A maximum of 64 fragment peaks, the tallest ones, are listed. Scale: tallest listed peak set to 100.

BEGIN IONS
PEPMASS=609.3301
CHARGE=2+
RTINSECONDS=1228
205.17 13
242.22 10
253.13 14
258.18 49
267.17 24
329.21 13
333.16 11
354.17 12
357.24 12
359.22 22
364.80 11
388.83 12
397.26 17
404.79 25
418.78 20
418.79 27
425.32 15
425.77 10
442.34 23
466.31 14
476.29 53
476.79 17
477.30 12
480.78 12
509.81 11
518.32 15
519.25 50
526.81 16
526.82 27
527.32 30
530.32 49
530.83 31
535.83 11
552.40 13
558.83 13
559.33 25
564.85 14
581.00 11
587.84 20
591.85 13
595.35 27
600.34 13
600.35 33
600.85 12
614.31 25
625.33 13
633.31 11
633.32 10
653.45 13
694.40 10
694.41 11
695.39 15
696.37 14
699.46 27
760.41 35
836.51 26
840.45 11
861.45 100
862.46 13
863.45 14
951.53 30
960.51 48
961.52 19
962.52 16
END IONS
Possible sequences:
1. TGVVTKLHDTF, 0.99
PTMs: none
Formula: C55H88N14O17
Intensity explained: 47%
Bonds covered: 8 of 10
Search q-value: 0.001
Protein match: Cell division cycle and apoptosis regulator protein 1 (CCAR1, Q8IX12)
Residues: 151-161
Stretches of unproven order: K6-L7, T10-F11
Peak assignments: [(258.18, "b3"), (267.17, "y2"), (329.21, "a4"), (357.24, "b4"), (476.29, "b9(2+)"), (480.78, "y8(2+)"), (519.25, "y4"), (530.32, "y9(2+)"), (558.83, "y10(2+)"), (600.35, "p-H2O(2+)"), (614.31, "y5-H2O"), (699.46, "b7"), (760.41, "y6"), (836.51, "b8"), (861.45, "y7"), (862.46, "y7 iso1"), (951.53, "b9"), (960.51, "y8"), (961.52, "y8 iso1")]

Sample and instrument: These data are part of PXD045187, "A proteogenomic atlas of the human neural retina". The sample material stems from Homo sapiens. Sample details: material: neural retina; clinical group: healthy (no visual impairment). Protease used: chymotrypsin. Spectra from timsTOF Pro 2. The fragment scans are low resolution (about ±0.5 m/z).